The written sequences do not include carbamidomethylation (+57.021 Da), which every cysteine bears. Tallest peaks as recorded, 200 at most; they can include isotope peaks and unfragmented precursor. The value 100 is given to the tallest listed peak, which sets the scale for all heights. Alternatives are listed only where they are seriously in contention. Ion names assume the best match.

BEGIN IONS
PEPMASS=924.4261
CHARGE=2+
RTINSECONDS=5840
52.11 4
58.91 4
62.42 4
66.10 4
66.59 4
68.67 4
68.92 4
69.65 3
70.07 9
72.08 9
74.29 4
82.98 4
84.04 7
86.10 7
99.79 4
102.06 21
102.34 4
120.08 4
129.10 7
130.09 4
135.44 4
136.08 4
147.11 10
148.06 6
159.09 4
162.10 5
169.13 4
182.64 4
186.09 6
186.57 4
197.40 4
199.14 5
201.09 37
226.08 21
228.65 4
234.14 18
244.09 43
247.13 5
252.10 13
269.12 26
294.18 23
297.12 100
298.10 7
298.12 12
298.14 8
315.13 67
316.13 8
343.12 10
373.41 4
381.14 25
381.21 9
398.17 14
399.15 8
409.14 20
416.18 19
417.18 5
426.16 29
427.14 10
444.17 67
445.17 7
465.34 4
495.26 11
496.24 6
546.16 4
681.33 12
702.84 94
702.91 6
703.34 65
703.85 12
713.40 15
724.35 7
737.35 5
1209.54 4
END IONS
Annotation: y1 +K at 147.11, y2 +S at 234.14, y3 +F at 381.21, y4 +N at 495.26, y5 +W at 681.33, y12^2+ at 702.84, b2 +EN at 244.09, b3 +A at 315.13, b4 +E at 444.17, b7 +PPV at 737.35, y1-H2O at 129.10, y1-NH3 at 130.09, b2-H2O at 226.08, b3-H2O at 297.12, b3-NH3 at 298.10, b4-H2O at 426.16, b4-NH3 at 427.14, a1 at 102.06, a4 at 416.18, int. NA at 186.09, int. AE at 201.09, int. PPV at 294.18, int. AEP at 298.14, int. PPVSD at 496.24, P immonium at 70.07, V immonium at 72.08, E-H2O immonium at 84.04, L/I immonium at 86.10, F immonium at 120.08, W immonium at 159.09, b3-H2O M+1 at 298.12, b3 M+1 at 316.13, a4 M+1 at 417.18, b4 M+1 at 445.17, y12^2+ M+1 at 703.34, y12^2+ M+2 at 703.85
Potential peptides:
- ENAEPPVSDIDWNFSK | firm
Formula: C82H118N20O29 | Observed mass: 1846.838 Da | Order not fixed by the main ion series: E1-N2, P5-V7, S8-D11

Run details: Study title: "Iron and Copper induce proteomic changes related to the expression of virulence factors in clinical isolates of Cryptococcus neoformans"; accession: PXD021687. Organism of origin: Cryptococcus neoformans VNI. The sample: strain: clinical isolate 2807 (VNI); material: cytoplasmic protein extract of yeast cells; medium: minimal medium. Digested with trypsin. Spectra from Q Exactive HF.